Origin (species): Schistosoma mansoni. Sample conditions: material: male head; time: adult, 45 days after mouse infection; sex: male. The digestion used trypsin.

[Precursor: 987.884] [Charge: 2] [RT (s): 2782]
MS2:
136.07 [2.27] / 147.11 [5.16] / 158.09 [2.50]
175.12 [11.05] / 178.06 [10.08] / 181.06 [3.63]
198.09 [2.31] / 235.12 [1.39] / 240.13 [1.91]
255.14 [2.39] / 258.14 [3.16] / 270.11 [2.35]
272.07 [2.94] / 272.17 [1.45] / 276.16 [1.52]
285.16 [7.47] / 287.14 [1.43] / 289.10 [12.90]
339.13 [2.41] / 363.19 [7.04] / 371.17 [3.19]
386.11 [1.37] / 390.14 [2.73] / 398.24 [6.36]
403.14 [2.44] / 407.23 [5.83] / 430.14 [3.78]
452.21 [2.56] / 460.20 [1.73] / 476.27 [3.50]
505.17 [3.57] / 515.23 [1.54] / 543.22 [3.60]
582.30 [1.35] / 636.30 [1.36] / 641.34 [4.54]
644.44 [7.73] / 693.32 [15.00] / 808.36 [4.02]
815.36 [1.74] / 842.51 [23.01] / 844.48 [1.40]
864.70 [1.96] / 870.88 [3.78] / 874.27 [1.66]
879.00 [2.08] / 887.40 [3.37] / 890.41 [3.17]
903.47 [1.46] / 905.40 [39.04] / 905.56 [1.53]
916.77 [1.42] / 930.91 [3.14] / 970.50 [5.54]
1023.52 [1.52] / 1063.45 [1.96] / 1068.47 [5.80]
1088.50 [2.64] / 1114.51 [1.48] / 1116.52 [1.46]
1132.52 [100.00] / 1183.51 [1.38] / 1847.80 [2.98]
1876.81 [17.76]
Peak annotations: 147.11 [y1 +K]; 276.16 [y2 +E]; 363.19 [y3 +S]; 476.27 [y4 +I]; 636.30 [y5 +C(cam)]; 693.32 [y6 +G]; 905.40 [y8 +PD]; 1068.47 [y9 +Y]; 289.10 [b2 +C(cam)Q]; 390.14 [b3 +T]; 505.17 [b4 +D]; 258.14 [y2-H2O]; 272.07 [b2-NH3]; 270.11 [internal-PDG]; 403.14 [internal-C(cam)QN]; 430.14 [internal-PDGC(cam)]; 543.22 [internal-PDGC(cam)I]
Sequences that fit:
#1 C(cam)QTDC(cam)QNYPDGC(cam)ISEK: high
PTMs: carbamidomethylation on C1, carbamidomethylation on C5 and carbamidomethylation on C12 | Calculated mass: 1973.7554 Da | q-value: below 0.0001 | From protein: Alpha-galactosidase (NAGAL, G4VLE3) | Residues: 17-32